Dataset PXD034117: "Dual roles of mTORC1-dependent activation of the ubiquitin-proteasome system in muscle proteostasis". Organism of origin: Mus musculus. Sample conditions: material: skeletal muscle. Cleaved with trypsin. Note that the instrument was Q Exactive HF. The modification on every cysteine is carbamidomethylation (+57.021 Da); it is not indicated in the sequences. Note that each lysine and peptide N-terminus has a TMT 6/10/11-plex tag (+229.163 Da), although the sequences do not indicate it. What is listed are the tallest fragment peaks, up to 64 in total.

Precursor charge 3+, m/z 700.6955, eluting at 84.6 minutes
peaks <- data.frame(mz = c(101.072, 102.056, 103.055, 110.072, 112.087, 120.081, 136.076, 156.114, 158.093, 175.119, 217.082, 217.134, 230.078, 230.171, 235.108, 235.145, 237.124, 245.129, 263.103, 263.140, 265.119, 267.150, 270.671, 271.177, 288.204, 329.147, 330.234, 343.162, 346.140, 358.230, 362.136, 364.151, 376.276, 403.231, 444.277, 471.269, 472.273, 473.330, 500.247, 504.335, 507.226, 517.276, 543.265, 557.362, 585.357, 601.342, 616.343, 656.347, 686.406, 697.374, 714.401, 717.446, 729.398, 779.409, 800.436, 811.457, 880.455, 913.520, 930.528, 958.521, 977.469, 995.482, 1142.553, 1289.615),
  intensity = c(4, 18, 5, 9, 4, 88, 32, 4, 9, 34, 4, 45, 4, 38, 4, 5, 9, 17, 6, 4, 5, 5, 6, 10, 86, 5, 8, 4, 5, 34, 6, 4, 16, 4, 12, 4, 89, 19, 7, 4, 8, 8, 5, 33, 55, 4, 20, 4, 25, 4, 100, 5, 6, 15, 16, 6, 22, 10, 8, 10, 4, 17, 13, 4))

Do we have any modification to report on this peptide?
The answer is no.

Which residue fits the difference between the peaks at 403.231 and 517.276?
Gap 114.045: asparagine (N), residue mass 114.043.

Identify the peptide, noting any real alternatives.
QNLEPFFDTYVNDLR
Assignment confidence: 0.99
Alternatives: n/a

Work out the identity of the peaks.
101.07 is immonium Q | 102.06 is immonium E | 112.09 is immonium R-NH3 | 120.08 is immonium F | 136.08 is immonium Y | 158.09 is y(1)-NH3 | 175.12 is y(1) | 217.08 is internal-DT | 217.13 is internal-PF-CO | 230.08 is internal-ND | 230.17 is intact tag | 235.11 is internal-FD-CO | 235.15 is internal-YV-CO | 237.12 is internal-TY-CO | 245.13 is internal-PF | 263.10 is internal-FD | 263.14 is internal-YV | 265.12 is internal-TY | 271.18 is y(2)-NH3 | 288.20 is y(2) | 329.15 is internal-VND | 330.23 is a(1) | 343.16 is internal-NDL | 346.14 is internal-FDT-H2O | 358.23 is b(1) | 364.15 is internal-FDT | 403.23 is y(3) | 444.28 is a(2) | 472.27 is b(2) | 500.25 is y(4)-NH3 | 507.23 is internal-PFFD | 517.28 is y(4) | 557.36 is a(3) | 585.36 is b(3) | 616.34 is y(5) | 686.41 is a(4) | 697.37 is b(4)-NH3 | 714.40 is b(4) | 779.41 is y(6) | 811.46 is b(5) | 880.46 is y(7) | 930.53 is a(6) | 958.52 is b(6) | 977.47 is y(8)-H2O | 995.48 is y(8) | 1142.55 is y(9) | 1289.62 is y(10)
Likely interfering peptide: ELEQALLASAEPFPK [z=3] - 376.28 is y(1) | 473.33 is y(2) | 601.34 is b(3) | 717.45 is y(4) | 729.40 is b(4) | 800.44 is b(5) | 913.52 is b(6)